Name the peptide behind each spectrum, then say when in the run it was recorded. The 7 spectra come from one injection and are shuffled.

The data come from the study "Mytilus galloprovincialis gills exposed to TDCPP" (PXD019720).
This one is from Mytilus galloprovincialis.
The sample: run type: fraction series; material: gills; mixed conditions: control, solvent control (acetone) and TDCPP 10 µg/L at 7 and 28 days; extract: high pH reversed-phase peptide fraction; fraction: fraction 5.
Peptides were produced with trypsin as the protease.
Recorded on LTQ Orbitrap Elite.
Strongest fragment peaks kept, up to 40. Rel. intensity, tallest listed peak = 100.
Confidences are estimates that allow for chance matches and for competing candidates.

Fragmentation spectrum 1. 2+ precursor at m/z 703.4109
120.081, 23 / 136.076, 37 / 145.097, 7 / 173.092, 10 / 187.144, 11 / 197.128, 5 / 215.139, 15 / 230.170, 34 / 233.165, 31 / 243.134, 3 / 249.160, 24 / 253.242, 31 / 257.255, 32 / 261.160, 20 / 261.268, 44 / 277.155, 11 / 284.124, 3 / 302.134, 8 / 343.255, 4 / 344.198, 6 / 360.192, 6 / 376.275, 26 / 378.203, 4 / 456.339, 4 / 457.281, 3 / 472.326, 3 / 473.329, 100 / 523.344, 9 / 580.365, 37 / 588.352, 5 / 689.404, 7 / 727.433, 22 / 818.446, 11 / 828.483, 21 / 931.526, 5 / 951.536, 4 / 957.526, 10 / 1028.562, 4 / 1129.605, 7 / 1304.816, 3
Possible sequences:
1) LFLTLETDPK[TMT6plex] | 99%
Labelled peaks: 376.28 = y1, 473.33 = y2, 588.35 = y3, 689.40 = y4, 818.45 = y5, 931.53 = y6, 261.16 = b2, 457.28 = b4-H2O, 233.17 = a2, 120.08 = imm(F), 230.17 = intact tag
RT (min): 140.1

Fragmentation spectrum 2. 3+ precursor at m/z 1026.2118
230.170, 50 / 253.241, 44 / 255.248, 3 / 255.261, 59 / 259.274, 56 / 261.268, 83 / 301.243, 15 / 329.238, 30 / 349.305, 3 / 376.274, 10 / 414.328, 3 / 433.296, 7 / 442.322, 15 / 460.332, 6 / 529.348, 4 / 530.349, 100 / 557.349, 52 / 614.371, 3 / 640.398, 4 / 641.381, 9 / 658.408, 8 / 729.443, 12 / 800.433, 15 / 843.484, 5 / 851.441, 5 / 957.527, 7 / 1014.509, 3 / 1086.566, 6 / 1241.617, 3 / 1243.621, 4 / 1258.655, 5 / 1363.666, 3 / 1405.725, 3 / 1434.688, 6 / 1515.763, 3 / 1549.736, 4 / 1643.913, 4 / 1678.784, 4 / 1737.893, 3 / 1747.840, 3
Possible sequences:
1) [TMT6plex]-VIN[Deamidated]GADK[TMT6plex]YSYTFTAENNAQPGK[TMT6plex] | 99%
Labelled peaks: 376.27 = y1, 433.30 = y2, 530.35 = y3, 658.41 = y4, 729.44 = y5, 843.48 = y6, 957.53 = y7, 1086.57 = y8, 1258.66 = y10, 1405.73 = y11, 329.24 = b1, 442.32 = b2, 557.35 = b3, 614.37 = b4, 800.43 = b6, 640.40 = y4-H2O, 641.38 = y4-NH3, 1241.62 = y10-NH3, 301.24 = a1, 414.33 = a2, 529.35 = a3, 230.17 = intact tag
RT (min): 134.9

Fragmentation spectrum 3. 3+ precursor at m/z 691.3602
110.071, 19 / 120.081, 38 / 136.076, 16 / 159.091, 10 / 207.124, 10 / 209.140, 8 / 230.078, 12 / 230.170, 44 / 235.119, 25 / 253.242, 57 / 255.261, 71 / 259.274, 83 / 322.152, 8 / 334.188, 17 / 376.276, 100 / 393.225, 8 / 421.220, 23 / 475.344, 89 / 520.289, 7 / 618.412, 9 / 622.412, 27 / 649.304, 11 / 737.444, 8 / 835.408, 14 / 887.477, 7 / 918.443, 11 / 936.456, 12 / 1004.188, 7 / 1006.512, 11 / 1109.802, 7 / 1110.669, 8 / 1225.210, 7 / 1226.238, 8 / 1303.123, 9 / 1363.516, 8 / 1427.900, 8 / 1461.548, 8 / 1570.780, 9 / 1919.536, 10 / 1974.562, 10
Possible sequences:
1) VSPHVWETLGDNDFVK[TMT6plex] | 99%
Labelled peaks: 376.28 = y1, 475.34 = y2, 622.41 = y3, 737.44 = y4, 421.22 = b4, 520.29 = b5, 835.41 = b7, 936.46 = b8, 1006.51 = y7-NH3, 918.44 = b8-H2O, 393.23 = a4, 207.12 = PH-CO internal, 230.08 = DN internal, 235.12 = PH internal, 322.15 = SPH internal, 334.19 = PHV internal, 649.30 = PHVWE internal, 110.07 = imm(H), 120.08 = imm(F), 159.09 = imm(W), 230.17 = intact tag
RT (min): 134.4

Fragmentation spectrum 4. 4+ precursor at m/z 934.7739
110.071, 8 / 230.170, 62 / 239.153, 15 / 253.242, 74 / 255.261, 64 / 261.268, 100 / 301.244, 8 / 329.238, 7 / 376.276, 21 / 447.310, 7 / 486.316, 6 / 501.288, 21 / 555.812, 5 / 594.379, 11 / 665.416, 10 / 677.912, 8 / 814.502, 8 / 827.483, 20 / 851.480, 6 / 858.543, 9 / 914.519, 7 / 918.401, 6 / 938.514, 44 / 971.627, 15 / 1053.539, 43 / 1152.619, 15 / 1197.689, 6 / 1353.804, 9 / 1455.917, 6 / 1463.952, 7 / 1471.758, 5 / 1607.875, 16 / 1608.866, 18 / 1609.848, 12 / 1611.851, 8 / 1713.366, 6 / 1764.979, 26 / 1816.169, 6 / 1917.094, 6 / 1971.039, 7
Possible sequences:
1) [TMT6plex]-VGDK[TMT6plex]LPAVDLFENDPGTK[TMT6plex]VN[Deamidated]SGEAFAK[TMT6plex] | 98%
Labelled peaks: 376.28 = y1, 447.31 = y2, 594.38 = y3, 665.42 = y4, 851.48 = y6, 938.51 = y7, 1053.54 = y8, 1764.98 = y13, 329.24 = b1, 501.29 = b3, 858.54 = b4, 971.63 = b5, 486.32 = b5++, 1353.80 = b9, 301.24 = a1, 827.48 = PGTK[TMT6plex]VN[Deamidated] internal, 230.17 = intact tag
RT (min): 167.7

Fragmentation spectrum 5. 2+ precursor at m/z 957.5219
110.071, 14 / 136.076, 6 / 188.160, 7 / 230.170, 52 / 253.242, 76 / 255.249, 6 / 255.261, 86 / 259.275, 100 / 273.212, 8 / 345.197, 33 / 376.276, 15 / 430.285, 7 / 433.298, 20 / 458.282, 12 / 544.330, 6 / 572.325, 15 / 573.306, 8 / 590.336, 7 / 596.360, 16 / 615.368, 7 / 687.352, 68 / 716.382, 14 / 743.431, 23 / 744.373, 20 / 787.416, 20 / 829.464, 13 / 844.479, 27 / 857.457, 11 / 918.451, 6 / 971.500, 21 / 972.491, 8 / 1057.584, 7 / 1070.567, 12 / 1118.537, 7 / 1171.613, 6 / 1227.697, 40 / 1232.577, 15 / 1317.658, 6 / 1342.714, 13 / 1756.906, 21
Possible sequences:
1) [TMT6plex]-DLNN[Deamidated]GINVTFYGK[TMT6plex] | 99%
Labelled peaks: 376.28 = y1, 433.30 = y2, 596.36 = y3, 743.43 = y4, 844.48 = y5, 1057.58 = y7, 1227.70 = y9, 1342.71 = y10, 345.20 = b1, 458.28 = b2, 572.33 = b3, 687.35 = b4, 744.37 = b5, 857.46 = b6, 971.50 = b7, 1070.57 = b8, 1171.61 = b9, 430.29 = a2, 544.33 = a3, 716.38 = a5, 829.46 = a6, 136.08 = imm(Y), 230.17 = intact tag
RT (min): 155.9

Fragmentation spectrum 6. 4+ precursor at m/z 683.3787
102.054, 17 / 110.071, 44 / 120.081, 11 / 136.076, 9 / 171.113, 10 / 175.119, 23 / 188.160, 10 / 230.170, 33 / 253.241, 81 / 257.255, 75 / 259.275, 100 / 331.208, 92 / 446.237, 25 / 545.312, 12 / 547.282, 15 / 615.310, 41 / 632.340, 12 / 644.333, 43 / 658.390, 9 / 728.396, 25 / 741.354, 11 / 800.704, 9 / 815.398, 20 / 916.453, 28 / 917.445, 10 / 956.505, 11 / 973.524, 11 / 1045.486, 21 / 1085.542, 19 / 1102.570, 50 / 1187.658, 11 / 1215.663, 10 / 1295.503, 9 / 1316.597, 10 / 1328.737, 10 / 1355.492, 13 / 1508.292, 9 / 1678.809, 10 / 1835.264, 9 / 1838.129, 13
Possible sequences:
1) [TMT6plex]-MRDIVEEILK[TMT6plex]ETGNPTN[Deamidated]GVR | 99%
Labelled peaks: 175.12 = y1, 331.21 = y3, 446.24 = y4, 547.28 = y5, 644.33 = y6, 815.40 = y8, 916.45 = y9, 1045.49 = y10, 632.34 = b3, 973.52 = b6, 1102.57 = b7, 1215.66 = b8, 1328.74 = b9, 741.35 = y7-NH3, 615.31 = b3-NH3, 728.40 = b4-NH3, 956.51 = b6-NH3, 1085.54 = b7-NH3, 1187.66 = a8, 102.05 = imm(E), 230.17 = intact tag
RT (min): 184.0

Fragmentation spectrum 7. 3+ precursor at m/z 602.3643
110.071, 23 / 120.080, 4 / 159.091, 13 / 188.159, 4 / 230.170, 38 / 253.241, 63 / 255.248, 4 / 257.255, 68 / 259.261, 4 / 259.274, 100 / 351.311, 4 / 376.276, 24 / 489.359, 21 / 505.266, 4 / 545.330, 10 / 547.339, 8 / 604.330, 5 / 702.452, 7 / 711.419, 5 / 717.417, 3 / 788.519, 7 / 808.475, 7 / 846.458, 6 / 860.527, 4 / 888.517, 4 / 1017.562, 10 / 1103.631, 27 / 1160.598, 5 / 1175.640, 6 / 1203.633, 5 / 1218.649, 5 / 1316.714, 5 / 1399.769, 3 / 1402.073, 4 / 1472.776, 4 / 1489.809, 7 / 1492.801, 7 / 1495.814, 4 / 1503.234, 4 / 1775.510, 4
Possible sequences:
1) [TMT6plex]-K[TMT6plex]N[Deamidated]GEEWLIK[TMT6plex] | 99%
Labelled peaks: 376.28 = y1, 489.36 = y2, 788.52 = y4, 1103.63 = y7, 1218.65 = y8, 702.45 = b2, 888.52 = b4, 1017.56 = b5, 1203.63 = b6, 1316.71 = b7, 860.53 = a4, 1175.64 = a6, 159.09 = imm(W), 230.17 = intact tag
RT (min): 125.2